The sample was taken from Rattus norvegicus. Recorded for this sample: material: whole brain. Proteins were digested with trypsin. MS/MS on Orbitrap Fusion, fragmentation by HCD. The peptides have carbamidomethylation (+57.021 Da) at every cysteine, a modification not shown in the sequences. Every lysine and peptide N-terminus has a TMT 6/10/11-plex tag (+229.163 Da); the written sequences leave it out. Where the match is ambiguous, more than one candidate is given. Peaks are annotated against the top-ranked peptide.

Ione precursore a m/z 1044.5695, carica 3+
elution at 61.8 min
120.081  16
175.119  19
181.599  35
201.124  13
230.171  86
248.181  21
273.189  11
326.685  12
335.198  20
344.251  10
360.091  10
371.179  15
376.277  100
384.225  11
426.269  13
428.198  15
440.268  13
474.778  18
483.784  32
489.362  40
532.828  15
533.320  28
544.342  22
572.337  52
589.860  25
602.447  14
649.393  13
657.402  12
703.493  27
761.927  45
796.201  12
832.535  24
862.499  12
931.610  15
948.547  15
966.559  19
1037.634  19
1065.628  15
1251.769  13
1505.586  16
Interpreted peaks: 376.277 y1, 489.362 y2, 602.447 y3, 703.493 y4, 832.535 y5, 931.610 y6, 572.337 b3, 335.198 b4²⁺, 440.268 b6²⁺, 966.559 b7, 483.784 b7²⁺, 1065.628 b8, 533.320 b8²⁺, 589.860 b9²⁺, 761.927 b12²⁺, 426.269 b2-NH3, 326.685 b4-NH3²⁺, 862.499 b6-NH3, 948.547 b7-H2O, 474.778 b7-H2O²⁺, 544.342 a3, 1037.634 a8, 201.124 int(LS), 230.171 tag ion
Rank 1: RGEPPLSVLTQDSM(ox)TVEDVETLIK
Reliability: almost certain, 98%
PTMs: oxidation on M14; Formula: C130[13C]8H233N31[15N]2O46S; Source protein: H(+)/Cl(-) exchange transporter 4 (Clcn4, P51794)